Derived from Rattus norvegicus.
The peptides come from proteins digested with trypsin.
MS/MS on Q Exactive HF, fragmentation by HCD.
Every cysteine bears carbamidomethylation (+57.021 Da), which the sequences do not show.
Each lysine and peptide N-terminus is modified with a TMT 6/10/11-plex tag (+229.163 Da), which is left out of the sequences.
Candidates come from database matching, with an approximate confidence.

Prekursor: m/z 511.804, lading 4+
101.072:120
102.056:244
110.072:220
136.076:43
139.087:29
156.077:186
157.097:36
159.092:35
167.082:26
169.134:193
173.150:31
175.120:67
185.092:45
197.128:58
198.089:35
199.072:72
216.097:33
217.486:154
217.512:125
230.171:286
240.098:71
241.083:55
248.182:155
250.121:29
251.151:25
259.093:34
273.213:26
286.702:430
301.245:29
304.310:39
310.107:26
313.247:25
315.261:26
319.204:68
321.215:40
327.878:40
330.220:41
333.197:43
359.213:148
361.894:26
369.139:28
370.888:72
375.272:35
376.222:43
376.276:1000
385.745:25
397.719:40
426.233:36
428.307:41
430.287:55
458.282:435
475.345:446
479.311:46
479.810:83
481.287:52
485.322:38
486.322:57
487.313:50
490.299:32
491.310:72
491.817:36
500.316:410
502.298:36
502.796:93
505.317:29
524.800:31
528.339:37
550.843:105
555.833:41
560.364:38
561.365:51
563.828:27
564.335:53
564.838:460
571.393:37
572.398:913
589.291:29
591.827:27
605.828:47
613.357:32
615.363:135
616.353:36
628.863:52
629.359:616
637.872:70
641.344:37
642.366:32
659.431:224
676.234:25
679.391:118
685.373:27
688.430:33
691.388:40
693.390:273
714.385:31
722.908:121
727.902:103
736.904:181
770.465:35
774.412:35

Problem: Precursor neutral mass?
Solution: The value is 2043.187 Da, the product of (m/z − 1.00728) and 4.

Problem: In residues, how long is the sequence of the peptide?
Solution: The peptide has 12 residues.

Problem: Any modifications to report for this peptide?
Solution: None to report.

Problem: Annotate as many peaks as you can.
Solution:
m/z 376.276: y1 +K
m/z 475.345: y2 +V
m/z 572.398: y3 +P
m/z 286.702: y3++
m/z 659.431: y4 +S
m/z 330.220: y4++
m/z 359.213: b1 +E
m/z 458.282: b2 +V
m/z 642.366: b4 +PS
m/z 500.316: b5++ +K
m/z 564.838: b6++ +E
m/z 629.359: b7++ +E
m/z 693.390: b8++ +Q
m/z 736.904: b9++ +S
m/z 321.215: y4-H2O++
m/z 770.465: y5-NH3
m/z 491.310: b5-H2O++
m/z 555.833: b6-H2O++
m/z 727.902: b9-H2O++
m/z 430.287: a2
m/z 157.097: int. PS-CO
m/z 167.082: int. PS-H2O
m/z 169.134: int. VP-CO
m/z 185.092: int. PS
m/z 197.128: int. VP
m/z 198.089: int. QS-H2O
m/z 216.097: int. QS
m/z 241.083: int. EE-H2O
m/z 259.093: int. EE
m/z 616.353: int. KEE
m/z 101.072: immonium Q
m/z 102.056: immonium E
m/z 230.171: cleaved tag

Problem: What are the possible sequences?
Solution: EVPSKEEQSPVK (high, 99%)

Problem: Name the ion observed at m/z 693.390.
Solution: m/z 693.390 = b8++; the first 8 residues (EVPSKEEQ), charge 2+.

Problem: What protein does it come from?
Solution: Microtubule-associated protein 1B (Map1b, P15205), residues 606 to 617.

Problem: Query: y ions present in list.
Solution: y1, y2, y3 and y4.

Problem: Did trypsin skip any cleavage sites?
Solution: Uncut after K5; total 1.